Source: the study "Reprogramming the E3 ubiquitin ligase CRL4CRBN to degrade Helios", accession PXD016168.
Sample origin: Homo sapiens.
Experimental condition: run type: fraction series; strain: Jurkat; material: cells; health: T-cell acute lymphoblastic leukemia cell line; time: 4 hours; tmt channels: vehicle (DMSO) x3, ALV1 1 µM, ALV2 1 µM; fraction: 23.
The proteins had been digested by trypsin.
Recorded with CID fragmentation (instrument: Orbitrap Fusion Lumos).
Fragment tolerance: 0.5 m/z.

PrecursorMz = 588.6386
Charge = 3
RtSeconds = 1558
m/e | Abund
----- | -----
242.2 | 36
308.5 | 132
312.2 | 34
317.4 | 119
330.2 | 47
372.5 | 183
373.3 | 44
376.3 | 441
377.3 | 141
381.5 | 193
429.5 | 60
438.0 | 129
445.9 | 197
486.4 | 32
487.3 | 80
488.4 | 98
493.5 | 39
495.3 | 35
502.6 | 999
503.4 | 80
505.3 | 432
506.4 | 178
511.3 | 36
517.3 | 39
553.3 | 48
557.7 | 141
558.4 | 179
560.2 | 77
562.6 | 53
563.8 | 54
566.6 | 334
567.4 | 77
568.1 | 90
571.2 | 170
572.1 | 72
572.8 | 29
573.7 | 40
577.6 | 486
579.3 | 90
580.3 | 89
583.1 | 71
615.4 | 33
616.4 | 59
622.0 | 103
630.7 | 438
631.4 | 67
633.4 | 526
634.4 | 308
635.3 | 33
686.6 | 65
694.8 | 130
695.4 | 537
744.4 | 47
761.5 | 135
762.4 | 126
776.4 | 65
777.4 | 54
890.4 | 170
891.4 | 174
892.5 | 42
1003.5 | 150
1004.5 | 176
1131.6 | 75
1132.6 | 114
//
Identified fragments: 376.3 y1 +K[+229.1629]; 505.3 y2 +E; 633.4 y3 +Q; 317.4 y3^2; 761.5 y4 +Q; 381.5 y4^2; 438.0 y5^2 +L; 487.3 b2 +[+229.1629]-EQ; 776.4 b4 +C[+57.0215]E; 890.4 b5 +N; 445.9 b5^2; 1003.5 b6 +L; 502.6 b6^2; 1131.6 b7 +Q; 566.6 b7^2; 630.7 b8^2 +Q; 615.4 y3-H2O; 616.4 y3-NH3; 744.4 y4-NH3; 493.5 b6-H2O^2; 377.3 y1 M+1; 506.4 y2 M+1
Candidate peptides: {"[+229.1629]-EQC[+57.0215]ENLQQEK[+229.1629]": 0.99}
Formula: C67[13C]8H124N18[15N]2O26S
Monoisotopic mass: 1762.8925 Da
Precursor mass error: +0.8 ppm
Explained intensity: 52%
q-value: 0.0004
From protein: GRIP and coiled-coil domain-containing protein 2 (GCC2, Q8IWJ2)
Precursor neutral mass: 1762.894 Da
Order taken from the database: E1-Q2, C3-E4